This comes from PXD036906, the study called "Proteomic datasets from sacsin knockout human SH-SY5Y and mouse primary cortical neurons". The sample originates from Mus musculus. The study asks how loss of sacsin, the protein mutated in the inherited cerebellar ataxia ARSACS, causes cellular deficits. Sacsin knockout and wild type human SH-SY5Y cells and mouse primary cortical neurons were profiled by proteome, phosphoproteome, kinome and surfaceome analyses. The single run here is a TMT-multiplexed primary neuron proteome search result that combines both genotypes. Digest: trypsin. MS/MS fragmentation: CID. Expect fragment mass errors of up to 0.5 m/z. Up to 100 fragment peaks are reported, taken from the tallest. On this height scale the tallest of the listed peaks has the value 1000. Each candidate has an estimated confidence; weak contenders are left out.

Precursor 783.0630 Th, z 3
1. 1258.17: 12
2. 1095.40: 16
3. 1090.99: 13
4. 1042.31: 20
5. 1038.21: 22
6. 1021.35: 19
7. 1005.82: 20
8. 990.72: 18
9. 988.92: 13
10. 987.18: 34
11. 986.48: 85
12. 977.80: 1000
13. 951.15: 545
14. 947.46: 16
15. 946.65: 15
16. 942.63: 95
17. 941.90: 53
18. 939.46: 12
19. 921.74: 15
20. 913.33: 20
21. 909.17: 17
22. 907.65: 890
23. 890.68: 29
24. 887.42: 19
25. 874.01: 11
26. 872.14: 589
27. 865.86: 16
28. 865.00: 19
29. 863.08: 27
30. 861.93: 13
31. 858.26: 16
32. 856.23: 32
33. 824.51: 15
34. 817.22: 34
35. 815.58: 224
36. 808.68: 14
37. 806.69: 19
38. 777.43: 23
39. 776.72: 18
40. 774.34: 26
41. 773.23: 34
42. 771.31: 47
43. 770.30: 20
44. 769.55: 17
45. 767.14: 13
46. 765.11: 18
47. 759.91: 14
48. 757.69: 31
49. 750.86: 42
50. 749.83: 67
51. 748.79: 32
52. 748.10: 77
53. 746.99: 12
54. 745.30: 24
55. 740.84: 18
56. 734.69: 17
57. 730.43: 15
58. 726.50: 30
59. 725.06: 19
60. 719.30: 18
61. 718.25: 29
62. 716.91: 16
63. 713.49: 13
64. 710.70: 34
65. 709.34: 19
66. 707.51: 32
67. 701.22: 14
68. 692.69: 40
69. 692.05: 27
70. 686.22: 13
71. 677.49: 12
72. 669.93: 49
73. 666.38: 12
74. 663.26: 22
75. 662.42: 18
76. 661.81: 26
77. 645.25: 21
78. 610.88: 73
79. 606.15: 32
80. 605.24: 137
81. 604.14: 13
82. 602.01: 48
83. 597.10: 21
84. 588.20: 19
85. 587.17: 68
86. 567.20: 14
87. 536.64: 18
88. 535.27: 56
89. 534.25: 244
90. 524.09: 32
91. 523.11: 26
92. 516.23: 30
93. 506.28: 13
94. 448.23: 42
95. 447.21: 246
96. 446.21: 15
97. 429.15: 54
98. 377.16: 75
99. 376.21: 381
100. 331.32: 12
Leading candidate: [TMT6plex]-VEDLC[Carbamidomethyl]C[Carbamidomethyl]TLYDMLASAK[TMT6plex] - 0.90
PTMs: a TMT 6/10/11-plex tag on the N-terminus, carbamidomethylation on C5, carbamidomethylation on C6 and a TMT 6/10/11-plex tag on K16
Formula: C95[13C]8H169N21[15N]2O32S3
Monoisotopic mass: 2346.1675 Da
Bonds covered: 7 of 15
Source protein: Activating signal cointegrator 1 complex subunit 3 (Ascc3, E9PZJ8)
Neutral mass: 2346.167 Da
Marked peaks: 376.21 (y1); 447.21 (y2); 534.25 (y3); 605.24 (y4); 718.25 (y5); 610.88 (b8 2+); 749.83 (b10 2+); 815.58 (b11 2+); 872.14 (b12 2+); 907.65 (b13 2+); 951.15 (b14 2+); 986.48 (b15 2+); 516.23 (y3-H2O); 977.80 (b15-H2O 2+); 377.16 (y1 13C); 448.23 (y2 13C); 535.27 (y3 13C); 606.15 (y4 13C)